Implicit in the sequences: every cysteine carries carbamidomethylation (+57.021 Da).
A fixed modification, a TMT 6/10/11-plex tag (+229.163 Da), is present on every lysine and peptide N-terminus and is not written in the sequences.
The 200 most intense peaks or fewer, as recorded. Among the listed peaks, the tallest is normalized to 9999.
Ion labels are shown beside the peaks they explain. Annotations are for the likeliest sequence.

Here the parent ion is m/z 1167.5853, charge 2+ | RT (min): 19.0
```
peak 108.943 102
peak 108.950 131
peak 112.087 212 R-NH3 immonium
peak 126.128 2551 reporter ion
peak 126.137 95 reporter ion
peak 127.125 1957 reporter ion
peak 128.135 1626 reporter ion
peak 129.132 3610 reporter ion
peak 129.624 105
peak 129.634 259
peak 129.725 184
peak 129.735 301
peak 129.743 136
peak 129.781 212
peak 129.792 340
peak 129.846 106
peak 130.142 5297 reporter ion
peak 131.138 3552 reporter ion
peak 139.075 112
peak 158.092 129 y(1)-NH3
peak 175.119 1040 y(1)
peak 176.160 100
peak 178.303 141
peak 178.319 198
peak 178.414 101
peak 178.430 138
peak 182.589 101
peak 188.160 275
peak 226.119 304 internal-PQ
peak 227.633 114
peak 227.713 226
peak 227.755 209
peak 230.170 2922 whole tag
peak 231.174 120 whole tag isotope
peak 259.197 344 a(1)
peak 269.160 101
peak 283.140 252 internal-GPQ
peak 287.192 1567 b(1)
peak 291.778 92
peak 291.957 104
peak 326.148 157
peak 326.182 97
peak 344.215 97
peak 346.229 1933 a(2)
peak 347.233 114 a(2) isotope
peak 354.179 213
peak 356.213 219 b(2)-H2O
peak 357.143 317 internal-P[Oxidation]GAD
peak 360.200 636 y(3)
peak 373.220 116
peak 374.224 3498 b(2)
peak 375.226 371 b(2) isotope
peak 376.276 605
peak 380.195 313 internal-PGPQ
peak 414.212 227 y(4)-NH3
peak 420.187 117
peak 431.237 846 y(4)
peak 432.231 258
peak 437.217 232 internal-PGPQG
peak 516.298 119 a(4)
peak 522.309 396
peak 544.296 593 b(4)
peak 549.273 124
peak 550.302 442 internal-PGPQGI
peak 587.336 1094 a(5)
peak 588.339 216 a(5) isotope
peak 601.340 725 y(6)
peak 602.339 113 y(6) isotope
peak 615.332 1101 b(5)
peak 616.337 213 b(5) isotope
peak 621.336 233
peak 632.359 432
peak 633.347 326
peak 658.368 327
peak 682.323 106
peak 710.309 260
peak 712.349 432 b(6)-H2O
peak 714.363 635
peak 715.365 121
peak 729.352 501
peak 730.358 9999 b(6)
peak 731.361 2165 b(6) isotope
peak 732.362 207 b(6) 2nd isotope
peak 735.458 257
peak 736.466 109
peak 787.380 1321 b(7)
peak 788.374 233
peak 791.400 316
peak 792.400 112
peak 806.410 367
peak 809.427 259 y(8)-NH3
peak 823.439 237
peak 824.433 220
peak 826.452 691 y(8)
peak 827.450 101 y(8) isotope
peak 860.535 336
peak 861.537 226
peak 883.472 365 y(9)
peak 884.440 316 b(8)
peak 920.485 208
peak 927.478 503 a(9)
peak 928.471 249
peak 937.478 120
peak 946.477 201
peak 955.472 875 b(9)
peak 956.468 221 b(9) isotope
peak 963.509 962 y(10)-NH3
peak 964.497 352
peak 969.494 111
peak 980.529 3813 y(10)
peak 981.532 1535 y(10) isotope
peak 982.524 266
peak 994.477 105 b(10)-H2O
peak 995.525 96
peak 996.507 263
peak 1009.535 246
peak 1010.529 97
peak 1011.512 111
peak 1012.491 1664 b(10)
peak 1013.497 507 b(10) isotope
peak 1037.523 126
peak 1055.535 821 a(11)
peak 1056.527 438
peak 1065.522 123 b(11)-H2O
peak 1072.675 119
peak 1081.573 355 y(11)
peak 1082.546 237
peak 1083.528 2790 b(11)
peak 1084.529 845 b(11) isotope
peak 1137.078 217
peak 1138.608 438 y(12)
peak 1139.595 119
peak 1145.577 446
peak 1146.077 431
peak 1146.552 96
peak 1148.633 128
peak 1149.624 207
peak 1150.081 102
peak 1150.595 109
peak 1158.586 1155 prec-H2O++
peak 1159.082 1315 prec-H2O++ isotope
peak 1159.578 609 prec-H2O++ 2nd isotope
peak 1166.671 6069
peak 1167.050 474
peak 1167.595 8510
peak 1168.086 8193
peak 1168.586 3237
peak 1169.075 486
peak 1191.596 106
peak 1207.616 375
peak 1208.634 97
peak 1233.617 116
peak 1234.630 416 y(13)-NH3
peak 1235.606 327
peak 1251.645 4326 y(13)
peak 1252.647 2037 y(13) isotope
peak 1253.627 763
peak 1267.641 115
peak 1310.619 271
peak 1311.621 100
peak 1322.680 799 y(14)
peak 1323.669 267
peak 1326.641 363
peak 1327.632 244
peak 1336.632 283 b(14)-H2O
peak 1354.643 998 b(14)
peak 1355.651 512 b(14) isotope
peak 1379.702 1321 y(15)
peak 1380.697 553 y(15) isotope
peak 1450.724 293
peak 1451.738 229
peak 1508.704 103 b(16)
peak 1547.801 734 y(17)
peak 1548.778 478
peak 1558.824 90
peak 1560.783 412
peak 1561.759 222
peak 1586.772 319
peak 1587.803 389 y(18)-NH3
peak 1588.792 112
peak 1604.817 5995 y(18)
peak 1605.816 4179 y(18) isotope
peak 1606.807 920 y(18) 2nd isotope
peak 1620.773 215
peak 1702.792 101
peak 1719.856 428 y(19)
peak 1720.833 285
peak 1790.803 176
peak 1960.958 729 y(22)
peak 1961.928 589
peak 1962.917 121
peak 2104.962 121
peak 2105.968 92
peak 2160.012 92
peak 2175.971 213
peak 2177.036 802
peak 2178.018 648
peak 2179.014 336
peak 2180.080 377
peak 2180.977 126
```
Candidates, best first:
- GSP[Oxidation]GADGPAGAP[Oxidation]GTPGPQGIAGQR, probability 0.75
Measured neutral mass: 2333.156 Da

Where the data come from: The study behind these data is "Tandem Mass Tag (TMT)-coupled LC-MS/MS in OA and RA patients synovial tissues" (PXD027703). organism=Homo sapiens. The sample: run type: fraction series; material: synovial tissue; mixed groups: rheumatoid arthritis pools and osteoarthritis pools; extract: high pH reversed-phase peptide fraction. Digestion protease: trypsin. Fragment spectra were generated by HCD and measured on Q Exactive.